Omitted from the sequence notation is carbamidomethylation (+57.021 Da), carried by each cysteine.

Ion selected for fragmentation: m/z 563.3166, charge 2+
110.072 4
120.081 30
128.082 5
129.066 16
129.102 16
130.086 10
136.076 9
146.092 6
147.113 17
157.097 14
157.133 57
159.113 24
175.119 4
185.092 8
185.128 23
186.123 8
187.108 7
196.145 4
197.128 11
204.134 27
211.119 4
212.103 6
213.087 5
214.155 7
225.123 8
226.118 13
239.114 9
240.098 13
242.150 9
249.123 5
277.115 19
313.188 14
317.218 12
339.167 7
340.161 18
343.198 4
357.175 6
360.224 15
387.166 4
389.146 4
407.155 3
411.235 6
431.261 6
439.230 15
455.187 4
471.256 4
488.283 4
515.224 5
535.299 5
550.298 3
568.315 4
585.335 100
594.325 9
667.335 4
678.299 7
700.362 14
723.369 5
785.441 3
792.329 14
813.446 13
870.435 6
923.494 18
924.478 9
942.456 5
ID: ALQLDPQNVK
Confidence: 99%
Molecular formula: C49H84N14O16 | Share of listed intensity explained: 54% | Cleavages seen: 7 of 9
Ions assigned:
* 129.102 = y1-H2O
* 130.086 = y1-NH3
* 147.113 = y1
* 157.133 = a2
* 185.092 = internal-DP-CO
* 185.128 = b2
* 213.087 = internal-DP
* 214.155 = internal-LQ-CO
* 226.118 = internal-PQ
* 242.150 = internal-LQ
* 313.188 = b3
* 340.161 = internal-PQN
* 343.198 = y3-NH3
* 357.175 = internal-QLD
* 360.224 = y3
* 439.230 = internal-PQNV
* 455.187 = internal-DPQN
* 471.256 = y8^2
* 488.283 = y4
* 585.335 = y5
* 700.362 = y6
* 813.446 = y7
* 923.494 = y8-H2O
* 924.478 = y8-NH3

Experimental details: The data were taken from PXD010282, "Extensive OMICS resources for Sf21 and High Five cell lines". The study's record names Spodoptera frugiperda and Trichoplusia ni. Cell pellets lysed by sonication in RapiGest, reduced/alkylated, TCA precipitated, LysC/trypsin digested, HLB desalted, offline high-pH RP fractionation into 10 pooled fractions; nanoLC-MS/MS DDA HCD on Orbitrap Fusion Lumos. The sample: strain: Sf21; material: cells; extract: tryptic peptides, high pH reversed-phase prefractionated; method: MaxQuant Andromeda peak list, HCD FTMS. Proteins were proteolysed with trypsin. The peak lists were processed by MaxQuant, which moves fragments of known charge to their 1+ m/z.